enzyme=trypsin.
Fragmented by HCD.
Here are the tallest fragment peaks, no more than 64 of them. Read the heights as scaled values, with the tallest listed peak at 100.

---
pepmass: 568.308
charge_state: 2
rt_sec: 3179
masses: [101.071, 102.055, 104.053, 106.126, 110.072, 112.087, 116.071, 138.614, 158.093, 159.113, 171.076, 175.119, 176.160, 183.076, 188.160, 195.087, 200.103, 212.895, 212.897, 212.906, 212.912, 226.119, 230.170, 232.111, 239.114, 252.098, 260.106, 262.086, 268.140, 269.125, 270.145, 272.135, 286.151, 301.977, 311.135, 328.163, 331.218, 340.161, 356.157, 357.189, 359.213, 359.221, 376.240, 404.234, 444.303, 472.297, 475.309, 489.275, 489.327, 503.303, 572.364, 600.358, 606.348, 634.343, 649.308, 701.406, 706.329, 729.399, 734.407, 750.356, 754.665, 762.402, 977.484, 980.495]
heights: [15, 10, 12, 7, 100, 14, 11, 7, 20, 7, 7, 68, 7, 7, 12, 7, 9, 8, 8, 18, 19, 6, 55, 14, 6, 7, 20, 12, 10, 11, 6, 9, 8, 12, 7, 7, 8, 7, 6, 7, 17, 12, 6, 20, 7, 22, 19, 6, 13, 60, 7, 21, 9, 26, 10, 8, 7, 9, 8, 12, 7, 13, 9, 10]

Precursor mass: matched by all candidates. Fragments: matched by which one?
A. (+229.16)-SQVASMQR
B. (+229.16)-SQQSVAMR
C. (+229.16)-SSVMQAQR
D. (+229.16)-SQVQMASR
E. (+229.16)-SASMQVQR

The answer is (+229.16)-SSVMQAQR, option C.

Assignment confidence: 95%
Labelled peaks: {"immonium Q": 101.071, "immonium M": 104.053, "immonium R-NH3": 112.087, "y1-NH3": 158.093, "y1": 175.119, "cleaved tag": 230.170, "y2-NH3": 286.151, "int. QAQ": 328.163, "y3-NH3": 357.189, "a2": 376.240, "b2": 404.234, "a3": 475.309, "b3": 503.303, "a4": 606.348, "b4": 634.343, "a5": 734.407, "b5": 762.402}